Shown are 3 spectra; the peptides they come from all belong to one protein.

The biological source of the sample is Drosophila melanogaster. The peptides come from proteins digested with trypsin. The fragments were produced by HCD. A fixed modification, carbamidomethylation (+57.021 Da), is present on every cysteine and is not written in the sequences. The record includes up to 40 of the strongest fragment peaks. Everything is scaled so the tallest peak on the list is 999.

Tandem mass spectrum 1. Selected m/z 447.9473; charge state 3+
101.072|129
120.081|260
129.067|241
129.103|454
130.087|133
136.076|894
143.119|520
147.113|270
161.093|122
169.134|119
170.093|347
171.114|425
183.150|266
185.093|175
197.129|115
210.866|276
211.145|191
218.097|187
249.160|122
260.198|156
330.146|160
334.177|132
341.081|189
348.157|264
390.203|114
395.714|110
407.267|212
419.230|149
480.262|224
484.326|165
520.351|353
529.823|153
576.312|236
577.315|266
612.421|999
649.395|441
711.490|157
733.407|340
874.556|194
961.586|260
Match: AVIPSYVPLVRK
Confidence in the match: 0.99
Peak assignments:
101.072|129 n/a
120.081|260 n/a
129.067|241 n/a
129.103|454 y1-H2O
130.087|133 y1-NH3
136.076|894 immonium Y
143.119|520 a2
147.113|270 y1
161.093|122 n/a
169.134|119 n/a
170.093|347 n/a
171.114|425 b2
183.150|266 n/a
185.093|175 n/a
197.129|115 n/a
210.866|276 n/a
211.145|191 n/a
218.097|187 n/a
249.160|122 n/a
260.198|156 n/a
330.146|160 int PSY-H2O
334.177|132 n/a
341.081|189 n/a
348.157|264 int PSY
390.203|114 n/a
395.714|110 n/a
407.267|212 n/a
419.230|149 n/a
480.262|224 n/a
484.326|165 n/a
520.351|353 n/a
529.823|153 y9++
576.312|236 n/a
577.315|266 n/a
612.421|999 y5
649.395|441 n/a
711.490|157 y6
733.407|340 n/a
874.556|194 y7
961.586|260 y8

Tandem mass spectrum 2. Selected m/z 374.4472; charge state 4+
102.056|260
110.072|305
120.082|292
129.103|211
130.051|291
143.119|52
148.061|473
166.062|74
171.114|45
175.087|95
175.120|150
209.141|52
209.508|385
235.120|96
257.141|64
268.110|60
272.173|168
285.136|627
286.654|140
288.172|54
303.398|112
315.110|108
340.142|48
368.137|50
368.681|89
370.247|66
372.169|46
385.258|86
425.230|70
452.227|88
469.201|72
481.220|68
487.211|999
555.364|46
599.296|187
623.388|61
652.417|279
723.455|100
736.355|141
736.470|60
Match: NPHVPTIHFNYR
Confidence in the match: 0.99
Peak assignments:
102.056|260 n/a
110.072|305 immonium H
120.082|292 immonium F
129.103|211 n/a
130.051|291 n/a
143.119|52 n/a
148.061|473 n/a
166.062|74 n/a
171.114|45 n/a
175.087|95 b3++
175.120|150 y1
209.141|52 n/a
209.508|385 n/a
235.120|96 n/a
257.141|64 n/a
268.110|60 n/a
272.173|168 n/a
285.136|627 n/a
286.654|140 n/a
288.172|54 n/a
303.398|112 n/a
315.110|108 n/a
340.142|48 n/a
368.137|50 n/a
368.681|89 y5++
370.247|66 n/a
372.169|46 n/a
385.258|86 n/a
425.230|70 n/a
452.227|88 y3
469.201|72 n/a
481.220|68 n/a
487.211|999 n/a
555.364|46 n/a
599.296|187 y4
623.388|61 n/a
652.417|279 n/a
723.455|100 n/a
736.355|141 y5
736.470|60 n/a
Likely interfering peptide: VGIKAPGIIPR, 3+, precursor 374.25. Ions: y2 272.173, y3 385.258, y5 555.364, b7 623.388, y6 652.417, y7 723.455, b8 736.470

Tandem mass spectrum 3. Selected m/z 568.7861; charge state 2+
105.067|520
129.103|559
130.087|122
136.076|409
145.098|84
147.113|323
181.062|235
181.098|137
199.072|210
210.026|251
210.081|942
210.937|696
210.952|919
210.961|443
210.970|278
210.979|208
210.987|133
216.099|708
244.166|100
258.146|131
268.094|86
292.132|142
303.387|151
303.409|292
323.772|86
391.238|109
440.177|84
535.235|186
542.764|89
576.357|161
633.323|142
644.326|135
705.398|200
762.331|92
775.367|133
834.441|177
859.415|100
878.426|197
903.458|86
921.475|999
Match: SQSEEGKLMK
Confidence in the match: 0.99
Peak assignments:
105.067|520 n/a
129.103|559 y1-H2O
130.087|122 y1-NH3
136.076|409 n/a
145.098|84 n/a
147.113|323 y1
181.062|235 n/a
181.098|137 n/a
199.072|210 b2-NH3
210.026|251 n/a
210.081|942 n/a
210.937|696 n/a
210.952|919 n/a
210.961|443 n/a
210.970|278 n/a
210.979|208 n/a
210.987|133 n/a
216.099|708 b2
244.166|100 n/a
258.146|131 n/a
268.094|86 n/a
292.132|142 n/a
303.387|151 n/a
303.409|292 n/a
323.772|86 n/a
391.238|109 y3
440.177|84 n/a
535.235|186 n/a
542.764|89 n/a
576.357|161 y5
633.323|142 n/a
644.326|135 n/a
705.398|200 y6
762.331|92 n/a
775.367|133 n/a
834.441|177 y7
859.415|100 b8
878.426|197 n/a
903.458|86 y8-H2O
921.475|999 y8

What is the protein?
Oxygen-dependent coproporphyrinogen-III oxidase (Coprox, Q9V3D2).

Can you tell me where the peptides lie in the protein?
NPHVPTIHFNYR (188-199), AVIPSYVPLVRK (297-308), SQSEEGKLMK (372-381).

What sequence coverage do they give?
34/390 residues (9%).